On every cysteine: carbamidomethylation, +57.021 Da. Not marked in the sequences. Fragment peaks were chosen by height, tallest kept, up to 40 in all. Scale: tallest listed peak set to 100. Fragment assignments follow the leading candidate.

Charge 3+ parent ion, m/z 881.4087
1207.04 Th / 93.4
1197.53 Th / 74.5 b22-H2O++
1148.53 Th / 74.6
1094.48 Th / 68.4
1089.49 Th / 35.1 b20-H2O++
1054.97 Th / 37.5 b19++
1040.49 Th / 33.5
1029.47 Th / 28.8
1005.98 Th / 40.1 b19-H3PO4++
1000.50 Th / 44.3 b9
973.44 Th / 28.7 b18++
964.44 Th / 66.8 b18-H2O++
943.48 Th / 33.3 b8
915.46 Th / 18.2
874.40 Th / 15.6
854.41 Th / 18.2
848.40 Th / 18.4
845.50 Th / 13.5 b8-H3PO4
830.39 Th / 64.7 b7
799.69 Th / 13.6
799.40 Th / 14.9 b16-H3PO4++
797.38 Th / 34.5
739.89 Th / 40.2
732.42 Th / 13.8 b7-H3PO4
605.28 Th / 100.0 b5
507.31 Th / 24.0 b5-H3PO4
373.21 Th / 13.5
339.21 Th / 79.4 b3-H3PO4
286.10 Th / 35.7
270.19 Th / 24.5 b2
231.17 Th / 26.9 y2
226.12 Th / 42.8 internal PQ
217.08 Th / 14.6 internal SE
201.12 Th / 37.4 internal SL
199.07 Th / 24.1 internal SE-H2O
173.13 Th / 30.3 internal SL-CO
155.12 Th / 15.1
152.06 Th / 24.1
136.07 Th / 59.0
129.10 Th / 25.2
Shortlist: {"RLS[+79.9663]PAPQLGPSSDAHTSYYSESLV": "strong"}
Matched intensity: 58% | Cleavages seen: 8 of 23 | Protein match: SUN domain-containing protein 2 (SUN2, Q9UH99) | Species: Homo sapiens | Neutral mass: 2641.204 Da | Peptide ends: one end was not made by the enzyme

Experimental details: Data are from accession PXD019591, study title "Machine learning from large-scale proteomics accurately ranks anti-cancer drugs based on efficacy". Material from Homo sapiens was analysed. Recorded for this sample: material: cancer cell line. Enzymatic digestion was performed using trypsin. The spectra were recorded on Q Exactive Plus.